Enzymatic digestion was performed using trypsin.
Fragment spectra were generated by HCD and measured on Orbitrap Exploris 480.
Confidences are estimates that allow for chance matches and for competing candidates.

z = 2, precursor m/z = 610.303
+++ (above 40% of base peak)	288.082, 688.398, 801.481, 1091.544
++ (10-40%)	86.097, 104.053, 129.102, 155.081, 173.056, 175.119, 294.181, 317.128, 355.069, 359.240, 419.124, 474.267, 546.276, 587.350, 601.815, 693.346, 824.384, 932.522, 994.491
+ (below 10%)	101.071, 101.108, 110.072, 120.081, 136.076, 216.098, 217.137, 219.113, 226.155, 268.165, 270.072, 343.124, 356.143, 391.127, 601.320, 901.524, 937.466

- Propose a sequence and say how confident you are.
  DGDMITIDAIR
Match probability: 0.99
Runners-up: none

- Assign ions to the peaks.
  86.097 → imm. L/I
104.053 → imm. M
173.056 → b(2)
175.119 → y(1)
270.072 → b(3)-H2O
288.082 → b(3)
294.181 → y(5)²⁺
359.240 → y(3)
391.127 → a(4)
419.124 → b(4)
474.267 → y(4)
587.350 → y(5)
688.398 → y(6)
801.481 → y(7)
932.522 → y(8)